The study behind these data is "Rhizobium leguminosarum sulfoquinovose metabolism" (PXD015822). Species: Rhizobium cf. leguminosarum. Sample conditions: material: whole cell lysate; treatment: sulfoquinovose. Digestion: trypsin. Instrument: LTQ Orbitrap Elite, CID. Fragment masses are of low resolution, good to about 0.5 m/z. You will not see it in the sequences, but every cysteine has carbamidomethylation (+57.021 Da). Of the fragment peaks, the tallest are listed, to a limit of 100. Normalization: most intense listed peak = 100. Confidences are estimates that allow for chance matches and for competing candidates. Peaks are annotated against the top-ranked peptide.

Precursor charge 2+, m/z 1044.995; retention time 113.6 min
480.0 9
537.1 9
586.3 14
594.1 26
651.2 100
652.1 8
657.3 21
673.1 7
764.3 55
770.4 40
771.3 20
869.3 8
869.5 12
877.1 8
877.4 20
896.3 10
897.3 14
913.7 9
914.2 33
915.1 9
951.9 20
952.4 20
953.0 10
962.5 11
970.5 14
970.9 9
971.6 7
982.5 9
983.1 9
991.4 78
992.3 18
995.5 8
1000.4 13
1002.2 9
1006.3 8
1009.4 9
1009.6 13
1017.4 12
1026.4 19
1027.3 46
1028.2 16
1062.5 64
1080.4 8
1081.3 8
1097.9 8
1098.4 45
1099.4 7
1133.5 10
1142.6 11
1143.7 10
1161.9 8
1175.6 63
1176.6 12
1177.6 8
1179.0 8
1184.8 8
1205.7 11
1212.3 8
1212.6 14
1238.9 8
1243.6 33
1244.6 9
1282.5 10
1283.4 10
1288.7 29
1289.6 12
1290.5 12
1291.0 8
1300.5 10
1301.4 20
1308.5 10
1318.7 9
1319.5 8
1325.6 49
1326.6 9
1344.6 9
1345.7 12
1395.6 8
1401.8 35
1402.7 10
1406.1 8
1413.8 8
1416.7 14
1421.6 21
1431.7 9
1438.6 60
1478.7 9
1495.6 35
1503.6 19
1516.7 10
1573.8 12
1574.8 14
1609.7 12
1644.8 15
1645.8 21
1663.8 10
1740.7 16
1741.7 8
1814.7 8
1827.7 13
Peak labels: y7 = 651.2, y10 = 991.4, y11 = 1062.5, y12 = 1175.6, b12 = 1438.6, y8 = 764.3, b11 = 1325.6, b8 = 1027.3, b9 = 1098.4, b13 = 1495.6, b7 = 914.2, y13 = 1288.7, y6 = 594.1, b12-NH3 = 1421.6, y9 = 877.4, y15 = 1503.6, y10 isotope = 992.3, b8 isotope = 1028.2, b16 = 1740.7, b7-NH3 = 897.3, y14 = 1416.7, b17 = 1827.7, y12 isotope = 1176.6, y13 isotope = 1289.6, b15 = 1609.7, y16 = 1663.8, b7-H2O = 896.3, b11-NH3 = 1308.5, b8-H2O = 1009.4, b13-NH3 = 1478.7, b7 isotope = 915.1, b11 isotope = 1326.6, y4 = 480.0, y5 = 537.1, b16 isotope = 1741.7, b10 = 1212.3, y7 isotope = 652.1, b9-NH3 = 1081.3, b9-H2O = 1080.4, b5 = 673.1, b9 isotope = 1099.4
Call: DFYCSQILANILGGGMSSR (99%)
Modifications: only the fixed ones; Molecular formula: C89H141N25O29S2; Intensity explained: 58%; Cleavages seen: 15 of 18; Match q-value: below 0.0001; Neutral mass: 2087.975 Da